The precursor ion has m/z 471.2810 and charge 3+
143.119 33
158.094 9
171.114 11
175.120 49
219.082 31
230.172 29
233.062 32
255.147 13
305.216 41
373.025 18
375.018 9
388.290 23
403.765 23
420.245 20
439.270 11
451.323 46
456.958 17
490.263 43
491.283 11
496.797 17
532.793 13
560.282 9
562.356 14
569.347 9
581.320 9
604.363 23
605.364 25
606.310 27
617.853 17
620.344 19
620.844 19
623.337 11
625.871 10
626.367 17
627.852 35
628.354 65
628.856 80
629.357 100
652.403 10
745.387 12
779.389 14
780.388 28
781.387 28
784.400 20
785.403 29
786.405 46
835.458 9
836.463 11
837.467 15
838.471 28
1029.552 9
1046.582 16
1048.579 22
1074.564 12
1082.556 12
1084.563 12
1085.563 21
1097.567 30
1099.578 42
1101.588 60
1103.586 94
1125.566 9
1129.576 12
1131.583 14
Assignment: [TMTpro]-DADRAQK[TMTpro]
Match confidence: 90%
PTMs: a TMTpro tag on the N-terminus and a TMTpro tag on K7 | Chemical formula: C47[13C]14H104N14[15N]4O19 | Error: +9.6 ppm | Share of listed intensity explained: 13% | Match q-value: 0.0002 | Neutral mass: 1410.821 Da
Interpreted peaks:
305.22  tag ion
403.77  y4++
420.25  b1+
451.32  y1+
491.28  b2+
496.80  y6++
562.36  y2-NH3+
606.31  b3+
745.39  b4-NH3+

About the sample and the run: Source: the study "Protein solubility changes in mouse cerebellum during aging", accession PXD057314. organism=Mus musculus. Recorded for this sample: run type: fraction series; material: cerebellum; fraction: 54. Peptides were generated by digestion with trypsin. Spectra were acquired by HCD fragmentation; the instrument was Orbitrap Exploris 480.